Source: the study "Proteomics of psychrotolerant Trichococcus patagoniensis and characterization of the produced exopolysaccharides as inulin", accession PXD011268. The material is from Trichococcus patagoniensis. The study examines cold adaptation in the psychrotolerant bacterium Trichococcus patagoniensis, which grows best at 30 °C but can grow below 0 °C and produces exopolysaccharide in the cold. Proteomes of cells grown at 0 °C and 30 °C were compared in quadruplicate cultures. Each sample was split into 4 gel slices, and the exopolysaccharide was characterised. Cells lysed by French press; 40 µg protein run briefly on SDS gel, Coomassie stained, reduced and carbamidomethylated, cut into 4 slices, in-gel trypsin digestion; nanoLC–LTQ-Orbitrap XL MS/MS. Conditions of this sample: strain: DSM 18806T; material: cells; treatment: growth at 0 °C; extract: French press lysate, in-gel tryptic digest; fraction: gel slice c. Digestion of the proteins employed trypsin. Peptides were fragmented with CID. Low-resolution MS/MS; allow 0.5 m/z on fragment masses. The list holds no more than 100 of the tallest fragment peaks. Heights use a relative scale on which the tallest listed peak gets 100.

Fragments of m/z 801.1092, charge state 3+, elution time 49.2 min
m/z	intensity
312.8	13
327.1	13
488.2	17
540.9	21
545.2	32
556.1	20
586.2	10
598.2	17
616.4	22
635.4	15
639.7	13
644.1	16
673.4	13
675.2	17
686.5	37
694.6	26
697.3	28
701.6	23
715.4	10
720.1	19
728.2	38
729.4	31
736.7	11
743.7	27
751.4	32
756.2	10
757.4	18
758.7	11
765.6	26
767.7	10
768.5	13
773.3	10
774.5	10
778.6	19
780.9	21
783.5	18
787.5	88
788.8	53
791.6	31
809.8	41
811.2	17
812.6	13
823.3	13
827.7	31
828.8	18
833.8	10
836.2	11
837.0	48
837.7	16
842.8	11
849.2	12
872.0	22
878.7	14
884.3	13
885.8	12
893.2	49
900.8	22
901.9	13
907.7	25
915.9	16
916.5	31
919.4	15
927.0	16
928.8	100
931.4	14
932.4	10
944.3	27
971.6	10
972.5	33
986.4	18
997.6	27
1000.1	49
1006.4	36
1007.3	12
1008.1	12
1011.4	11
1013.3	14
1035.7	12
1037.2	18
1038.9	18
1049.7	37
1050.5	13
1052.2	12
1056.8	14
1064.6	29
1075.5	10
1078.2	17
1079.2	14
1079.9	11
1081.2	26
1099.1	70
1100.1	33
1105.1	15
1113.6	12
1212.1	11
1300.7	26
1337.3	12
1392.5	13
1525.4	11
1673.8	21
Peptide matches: {"TATIALTNVTLPYALEIANQGAR": "fairly confident, 90%"}
PTMs: none
Chemical formula: C106H177N29O34
Calculated monoisotopic mass: 2400.3013 Da
Share of listed intensity explained: 17%
Cleavages seen: 7 of 22
Protein match: Alanine dehydrogenase (C8U37_10420, A0A2T5INL8)
Protein's organism: Trichococcus patagoniensis
What each peak is: 545.2 (y5), 616.4 (y6), 768.5 (b8-H2O), 837.0 (b16^2), 893.2 (b17^2), 915.9 (y17^2), 928.8 (b18^2), 971.6 (y9), 972.5 (y18^2), 986.4 (b10 or b19^2), 1064.6 (y20^2)